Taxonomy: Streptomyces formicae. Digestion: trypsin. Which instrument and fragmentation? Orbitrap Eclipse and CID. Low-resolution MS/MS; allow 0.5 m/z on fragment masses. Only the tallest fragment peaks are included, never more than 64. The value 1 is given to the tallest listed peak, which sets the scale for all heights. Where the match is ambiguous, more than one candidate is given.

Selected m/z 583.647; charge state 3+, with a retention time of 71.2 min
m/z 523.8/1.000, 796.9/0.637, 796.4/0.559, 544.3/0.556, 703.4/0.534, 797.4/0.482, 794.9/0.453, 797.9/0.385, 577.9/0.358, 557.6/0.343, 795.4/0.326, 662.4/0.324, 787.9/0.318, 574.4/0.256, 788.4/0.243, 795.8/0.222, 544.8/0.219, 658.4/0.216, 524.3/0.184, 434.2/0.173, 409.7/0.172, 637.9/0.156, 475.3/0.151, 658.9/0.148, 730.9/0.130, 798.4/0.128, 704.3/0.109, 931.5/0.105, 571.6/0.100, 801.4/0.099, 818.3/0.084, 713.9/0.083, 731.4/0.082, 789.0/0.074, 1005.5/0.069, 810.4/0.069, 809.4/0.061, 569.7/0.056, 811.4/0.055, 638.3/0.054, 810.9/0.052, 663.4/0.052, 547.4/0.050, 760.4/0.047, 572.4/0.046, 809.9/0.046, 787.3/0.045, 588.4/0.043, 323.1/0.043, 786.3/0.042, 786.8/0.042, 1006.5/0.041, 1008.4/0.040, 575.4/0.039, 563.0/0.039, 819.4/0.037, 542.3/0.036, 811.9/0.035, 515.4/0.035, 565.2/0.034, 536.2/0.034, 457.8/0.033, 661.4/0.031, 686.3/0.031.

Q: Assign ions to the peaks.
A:
b6++: 523.8
y8++: 544.3
y5: 703.4
parent-H2O+++: 577.9
b3: 662.4
b10++: 787.9
y4: 574.4
y10++: 658.4
b1: 434.2
y6++ or b4++: 409.7
b8++: 637.9
y3: 475.3
b9++: 730.9
y5 iso1: 704.3
y7: 931.5
y6: 818.3
b3 iso1: 663.4
b2: 547.4
b7++: 588.4
y4 iso1: 575.4
y6 iso1: 819.4
y5-NH3: 686.3

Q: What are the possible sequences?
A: [TMTpro]-EIDRLDEVWNR [0.99]